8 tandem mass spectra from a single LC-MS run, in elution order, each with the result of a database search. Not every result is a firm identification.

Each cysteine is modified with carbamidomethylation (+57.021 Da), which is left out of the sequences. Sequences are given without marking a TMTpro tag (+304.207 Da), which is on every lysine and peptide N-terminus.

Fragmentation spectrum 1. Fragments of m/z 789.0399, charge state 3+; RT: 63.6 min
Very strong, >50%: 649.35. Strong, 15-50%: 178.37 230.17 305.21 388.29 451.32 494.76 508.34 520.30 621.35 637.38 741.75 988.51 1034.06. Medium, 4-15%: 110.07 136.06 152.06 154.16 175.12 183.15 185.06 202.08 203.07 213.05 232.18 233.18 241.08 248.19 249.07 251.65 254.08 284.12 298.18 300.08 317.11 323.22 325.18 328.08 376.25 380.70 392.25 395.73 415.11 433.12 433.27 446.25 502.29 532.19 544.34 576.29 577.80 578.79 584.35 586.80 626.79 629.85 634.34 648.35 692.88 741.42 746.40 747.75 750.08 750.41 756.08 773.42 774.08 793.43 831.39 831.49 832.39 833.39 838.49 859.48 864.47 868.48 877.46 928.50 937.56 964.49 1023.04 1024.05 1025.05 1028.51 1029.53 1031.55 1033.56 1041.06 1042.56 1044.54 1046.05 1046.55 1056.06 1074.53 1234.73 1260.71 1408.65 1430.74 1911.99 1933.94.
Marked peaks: y2 +DD (249.07), b1 +S (392.25), b2 +Q (520.30), b3 +E (649.35), b4 +P (746.40), b5 +I (859.48), b10^2 (868.48), y4-H3PO4 (433.12), y5-H3PO4 (532.19), y6-H3PO4 (964.49), y10-H3PO4 (1408.65), b2-H2O (502.29), b6-H2O (928.50), a3 (621.35), a5 (831.49), int(PIS) (298.18), int(SND) (317.11), cleaved tag (305.21)
Sequence: SQEPISNDQKVS[+79.9663]DDD (confident, 99%)
Precursor mass error: -0.0 ppm
Observed mass: 2364.098 Da
Stretches of unproven order: S6-K10, V11-D13

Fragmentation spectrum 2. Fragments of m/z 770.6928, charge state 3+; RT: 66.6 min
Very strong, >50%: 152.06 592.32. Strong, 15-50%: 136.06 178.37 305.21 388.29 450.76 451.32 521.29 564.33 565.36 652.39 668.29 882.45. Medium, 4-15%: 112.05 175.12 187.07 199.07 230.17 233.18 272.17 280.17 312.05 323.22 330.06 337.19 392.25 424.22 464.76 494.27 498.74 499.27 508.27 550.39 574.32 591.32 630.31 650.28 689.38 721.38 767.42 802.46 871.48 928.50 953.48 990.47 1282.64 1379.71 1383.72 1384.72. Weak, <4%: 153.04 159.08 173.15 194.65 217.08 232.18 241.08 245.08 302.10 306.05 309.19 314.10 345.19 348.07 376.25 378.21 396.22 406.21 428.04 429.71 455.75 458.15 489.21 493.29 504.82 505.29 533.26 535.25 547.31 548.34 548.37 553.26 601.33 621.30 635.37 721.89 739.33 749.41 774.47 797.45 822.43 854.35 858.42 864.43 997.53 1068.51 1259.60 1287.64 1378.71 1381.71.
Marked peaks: y1 +K (451.32), y2 +N (565.36), y3 +S (652.39), y4 +D (767.42), y5 +D (882.45), y6 +A (953.48), y7 +D (1068.51), b1 +S (392.25), b2 +E (521.29), b3 +A (592.32), b4 +P (689.38), b5 +L (802.46), y2-NH3 (548.34), y3-NH3 (635.37), y4-H2O (749.41), y5-H2O (864.43), b3-H2O (574.32), b6-H3PO4 (871.48), b7-H3PO4 (928.50), b10-H3PO4 (1259.60), a2 (493.29), a3 (564.33), a5 (774.47), int(DAD) (302.10), cleaved tag (305.21)
Sequence: SEAPLS[+79.9663]GSEDADDSNK (confident, 98%)
Precursor mass error: +0.4 ppm
Observed mass: 2309.057 Da
Stretches of unproven order: S6-E9

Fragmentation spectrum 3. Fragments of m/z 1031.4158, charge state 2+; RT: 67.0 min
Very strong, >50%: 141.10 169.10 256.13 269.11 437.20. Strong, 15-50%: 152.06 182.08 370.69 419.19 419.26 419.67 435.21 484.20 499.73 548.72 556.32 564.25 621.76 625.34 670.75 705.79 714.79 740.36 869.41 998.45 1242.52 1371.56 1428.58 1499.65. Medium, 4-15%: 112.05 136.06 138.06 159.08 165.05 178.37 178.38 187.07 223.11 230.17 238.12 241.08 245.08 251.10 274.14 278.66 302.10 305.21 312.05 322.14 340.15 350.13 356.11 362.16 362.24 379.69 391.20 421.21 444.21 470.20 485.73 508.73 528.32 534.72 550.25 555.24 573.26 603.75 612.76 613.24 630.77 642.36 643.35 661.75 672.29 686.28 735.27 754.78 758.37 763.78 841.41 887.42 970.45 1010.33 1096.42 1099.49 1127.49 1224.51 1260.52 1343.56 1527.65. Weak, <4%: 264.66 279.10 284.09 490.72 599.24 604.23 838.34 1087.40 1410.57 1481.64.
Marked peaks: y1 +Y (182.08), y2 +S (269.11), y3 +A (340.15), y4 +P (437.20), b1 +G (362.24), b2 +G (419.26), b3 +H (556.32), b5 +S[+79.9663]D (838.34), b7 +EE (1096.42), b8^2 +E (613.24), b9^2 +D (670.75), b10^2 +E (735.27), b11^2 +G (763.78), y2-H2O (251.10), y3-H2O (322.14), y4-H2O (419.19), b4-H3PO4 (625.34), b5-H3PO4 (740.36), b6-H3PO4 (869.41), b7-H3PO4 (998.45), b8-H3PO4 (1127.49), b8-H3PO4^2 (564.25), b8-H2O^2 (604.23), b9-H3PO4 (1242.52), b9-H3PO4^2 (621.76), b9-H2O^2 (661.75), b10-H3PO4 (1371.56), b10-H3PO4^2 (686.28), b11-H3PO4 (1428.58), b11-H3PO4^2 (714.79), b11-H2O^2 (754.78), b12-H3PO4 (1527.65), a3 (528.32), int(PA-CO) (141.10), int(AS) (159.08), int(PA) (169.10), int(EG) (187.07), int(PAS-H2O) (238.12), int(DE) (245.08), int(PAS) (256.13), int(DEG-H2O) (284.09), int(DEG) (302.10), cleaved tag (305.21)
Sequence: GGHS[+79.9663]DEEEDEGVPASY (confident, 99%)
Precursor mass error: -0.1 ppm
Observed mass: 2060.817 Da
Stretches of unproven order: S4-D5

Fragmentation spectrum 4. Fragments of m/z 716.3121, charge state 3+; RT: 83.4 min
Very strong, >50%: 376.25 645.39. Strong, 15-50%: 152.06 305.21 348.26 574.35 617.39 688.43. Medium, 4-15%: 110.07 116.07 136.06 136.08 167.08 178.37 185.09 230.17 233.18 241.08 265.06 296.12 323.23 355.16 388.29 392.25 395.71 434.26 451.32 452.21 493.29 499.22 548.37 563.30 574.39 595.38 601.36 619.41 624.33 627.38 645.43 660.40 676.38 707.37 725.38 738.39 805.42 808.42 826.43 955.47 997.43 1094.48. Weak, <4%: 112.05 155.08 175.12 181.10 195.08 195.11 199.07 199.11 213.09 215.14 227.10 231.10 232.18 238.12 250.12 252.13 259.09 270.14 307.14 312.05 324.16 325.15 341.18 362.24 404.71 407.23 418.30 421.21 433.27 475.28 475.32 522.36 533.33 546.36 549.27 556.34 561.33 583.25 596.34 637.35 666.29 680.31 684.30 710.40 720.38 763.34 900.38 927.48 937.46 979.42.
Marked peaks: y1 +P (116.07), b1 +S (392.25), b2 +T (493.29), b3 +M (624.33), b4 +T (725.38), b5 +T (826.43), b6 +E (955.47), y2-H3PO4 (185.09), y2-H2O (265.06), y8-H3PO4 (900.38), y9-H3PO4 (997.43), y10-H3PO4 (1094.48), b2-H2O (475.28), b4-H2O (707.37), b5-H2O (808.42), b6-H2O (937.46), a3 (596.34), a6 (927.48), cleaved tag (305.21)
Sequence: STMTTEPPPEQMTES[+79.9663]P (confident, 98%)
Precursor mass error: -1.3 ppm
Observed mass: 2145.914 Da
Stretches of unproven order: P7-S15

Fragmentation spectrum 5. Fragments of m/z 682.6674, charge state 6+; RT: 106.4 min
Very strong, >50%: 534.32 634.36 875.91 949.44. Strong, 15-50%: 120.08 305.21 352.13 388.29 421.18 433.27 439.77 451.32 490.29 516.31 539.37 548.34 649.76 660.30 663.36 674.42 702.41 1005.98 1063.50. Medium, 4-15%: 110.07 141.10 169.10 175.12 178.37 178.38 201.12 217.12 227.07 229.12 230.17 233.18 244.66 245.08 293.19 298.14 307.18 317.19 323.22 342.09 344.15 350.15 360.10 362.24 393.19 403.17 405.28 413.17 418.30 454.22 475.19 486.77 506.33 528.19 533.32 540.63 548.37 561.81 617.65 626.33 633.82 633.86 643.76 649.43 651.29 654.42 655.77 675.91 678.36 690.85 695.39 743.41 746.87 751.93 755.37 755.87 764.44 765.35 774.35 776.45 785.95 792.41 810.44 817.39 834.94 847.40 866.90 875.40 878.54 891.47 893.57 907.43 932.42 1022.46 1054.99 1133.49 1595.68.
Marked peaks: y1 +R (175.12), y3 +AA (317.19), y5 +KE (878.54), y5^2 (439.77), y7^2 +ED (561.81), y8^2 +E (626.33), y9^2 +E (690.85), y10^2 +E (755.37), y12^2 +S[-18.0106]D (847.40), y13^2 +G (875.91), y14^2 +F (949.44), y15^2 +L (1005.98), y16^2 +D (1063.50), b1 +G (362.24), b2 +A (433.27), b3 +T (534.32), b5 +PA (702.41), y13-H2O^2 (866.90), y16-NH3^2 (1054.99), b3-H2O (516.31), a2 (405.28), a3 (506.33), a5 (674.42), int(PAE) (298.14), int(EDD-H2O) (342.09), int(DID) (344.15), int(EDD) (360.10), int(PAED) (413.17), int(PAEDD) (528.19), int(DKD) (663.36), int(DKDI) (776.45), int(DEDK) (792.41), imm. F (120.08), cleaved tag (305.21), y10^2+i (755.87)
Sequence: GATPAEDDEDKDIDLFGS[-18.0106]DEEEEDKEAAR (leaning, 80%); alternatively GATPAEDDEDKDIDLFGSD[-18.0106]EEEEDKEAAR (doubtful, 5%)
These differ only in where the modification sits.
Observed mass: 4089.961 Da

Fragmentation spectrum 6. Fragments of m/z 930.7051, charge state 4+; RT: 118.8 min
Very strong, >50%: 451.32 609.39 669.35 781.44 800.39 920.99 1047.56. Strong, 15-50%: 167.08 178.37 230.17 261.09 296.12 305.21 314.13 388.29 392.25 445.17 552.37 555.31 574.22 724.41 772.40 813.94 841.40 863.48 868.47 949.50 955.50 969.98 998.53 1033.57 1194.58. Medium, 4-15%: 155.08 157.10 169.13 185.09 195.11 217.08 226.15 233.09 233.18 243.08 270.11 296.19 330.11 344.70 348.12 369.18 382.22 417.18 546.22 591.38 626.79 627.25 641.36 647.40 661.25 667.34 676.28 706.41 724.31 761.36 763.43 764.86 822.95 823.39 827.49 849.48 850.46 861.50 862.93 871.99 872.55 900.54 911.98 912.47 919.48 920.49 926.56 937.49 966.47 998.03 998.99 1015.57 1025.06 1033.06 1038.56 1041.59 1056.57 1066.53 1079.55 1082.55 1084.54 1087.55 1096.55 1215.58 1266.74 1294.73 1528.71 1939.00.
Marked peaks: y1 +K (451.32), y2 +T (552.37), y3 +G (609.39), y4 +N[+0.9840] (724.41), y5 +G (781.44), y6 +S (868.47), y7 +S (955.50), y8 +E (1084.54), y9 +M (1215.58), y12 +PSE (1528.71), y12^2 (764.86), b1 +S (392.25), b2 +Y (555.31), b3 +N (669.35), b4 +M (800.39), b9^2 (862.93), b10^2 +V (912.47), b11^2 +D (969.98), b14^2 +GPV (1096.55), y3-H2O (591.38), y3-H2O^2 (296.19), y4-H2O (706.41), y5-H2O (763.43), y5-H2O^2 (382.22), y6-H2O (850.46), y7-H2O (937.49), y8-H2O (1066.53), b6-H3PO4 (966.47), b7-H3PO4 (1079.55), b8-H3PO4 (1194.58), b9-H3PO4^2 (813.94), b10-H3PO4^2 (863.48), b11-H3PO4^2 (920.99), b12-H3PO4^2 (949.50), b13-H3PO4^2 (998.03), b14-H3PO4^2 (1047.56), b14-H2O^2 (1087.55), a3 (641.36), a4 (772.40), int(GP) (155.08), int(PS-CO) (157.10), int(PS-H2O) (167.08), int(PS) (185.09), int(SE) (217.08), int(EM-CO) (233.09), int(EM-H2O) (243.08), int(EM) (261.09), int(DGP) (270.11), int(PSE-H2O) (296.12), int(PSE) (314.13), int(SEM-H2O) (330.11), int(SEM) (348.12), int(VDGP) (369.18), int(PSEM) (445.17), int(PSEME) (574.22), int(DKV) (647.40), int(PSEMES) (661.25), cleaved tag (305.21), b13-H3PO4^2+i (998.53)
Sequence: SYNMPS[+79.9663]LDKVDGPVPSEMESSGN[+0.9840]GTK (fairly confident, 90%)
Precursor mass error: -0.4 ppm
Observed mass: 3718.791 Da
Stretches of unproven order: P5-K9, G12-V14, P15-E17

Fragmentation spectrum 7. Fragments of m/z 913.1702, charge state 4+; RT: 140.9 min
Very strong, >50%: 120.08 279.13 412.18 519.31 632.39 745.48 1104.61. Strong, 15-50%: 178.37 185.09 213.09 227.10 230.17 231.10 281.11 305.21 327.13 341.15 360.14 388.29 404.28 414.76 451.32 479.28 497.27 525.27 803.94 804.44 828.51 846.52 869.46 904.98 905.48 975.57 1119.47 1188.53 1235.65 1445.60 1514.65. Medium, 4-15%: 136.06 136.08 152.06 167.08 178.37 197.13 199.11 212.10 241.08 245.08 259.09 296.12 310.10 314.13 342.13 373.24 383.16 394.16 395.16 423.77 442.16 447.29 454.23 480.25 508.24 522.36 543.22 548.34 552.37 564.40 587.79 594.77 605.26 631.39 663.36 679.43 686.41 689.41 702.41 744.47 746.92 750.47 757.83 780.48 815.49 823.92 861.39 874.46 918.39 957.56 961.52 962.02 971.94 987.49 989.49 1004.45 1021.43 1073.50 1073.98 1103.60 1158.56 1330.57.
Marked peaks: y2 +PY (279.13), y3 +D (394.16), y5 +PN (605.26), b1 +V (404.28), b2 +D (519.31), b3 +I (632.39), b4 +I (745.48), b5 +T (846.52), b6 +E (975.57), b7 +E (1104.61), b8 +M (1235.65), b5-H2O (828.51), b6-H2O (957.56), int(DPN) (327.13), int(PEN) (341.15), int(TEE-H2O) (342.13), int(TEE) (360.14), int(PENA) (412.18), int(DPND) (442.16), int(PENAL) (525.27), int(DDK) (663.36), imm. Y (136.08), cleaved tag (305.21)
Sequence: VDIITEEMPENALPS[+79.9663]DEDDKDPNDPY (fairly confident, 90%)
Precursor mass error: -1.3 ppm
Observed mass: 3648.652 Da
Stretches of unproven order: P9-D21, P22-N23, P25-Y26

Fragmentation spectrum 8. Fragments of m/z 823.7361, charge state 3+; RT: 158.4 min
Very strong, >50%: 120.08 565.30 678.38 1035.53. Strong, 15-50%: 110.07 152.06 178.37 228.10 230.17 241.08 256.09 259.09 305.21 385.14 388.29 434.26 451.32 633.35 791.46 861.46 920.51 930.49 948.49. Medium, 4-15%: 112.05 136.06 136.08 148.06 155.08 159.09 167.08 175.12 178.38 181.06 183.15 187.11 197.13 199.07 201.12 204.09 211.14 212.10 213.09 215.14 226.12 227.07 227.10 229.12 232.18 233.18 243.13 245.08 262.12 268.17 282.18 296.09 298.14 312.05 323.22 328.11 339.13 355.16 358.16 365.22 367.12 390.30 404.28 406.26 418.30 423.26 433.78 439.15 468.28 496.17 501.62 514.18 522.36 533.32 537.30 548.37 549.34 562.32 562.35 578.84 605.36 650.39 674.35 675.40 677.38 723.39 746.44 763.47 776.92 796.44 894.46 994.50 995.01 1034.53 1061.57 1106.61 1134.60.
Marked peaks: y1 +E (148.06), b1 +E (434.26), b3 +AG (562.32), b4 +A (633.35), b5 +L (746.44), b6 +D (861.46), b7 +S (948.49), b8 +L (1061.57), y2-H2O (243.13), y3-H2O (358.16), b7-H2O (930.49), a1 (406.26), a4 (605.36), cleaved tag (305.21)
Sequence: EAGALDSLPGIPLATS[+79.9663]SEDLE (tentative, 40%); alternatively EAGALDSLPGIPLATSS[+79.9663]EDLE (doubtful, 25%); alternatively EAGALDSLPGIPLAT[+79.9663]SSEDLE (doubtful, 20%)
These differ only in where the modification sits.
Observed mass: 2468.186 Da

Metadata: Organism of origin: Mus musculus. Proteins were cut into peptides with trypsin. For these measurements the instrument was Orbitrap Fusion Lumos and fragmentation was done by HCD.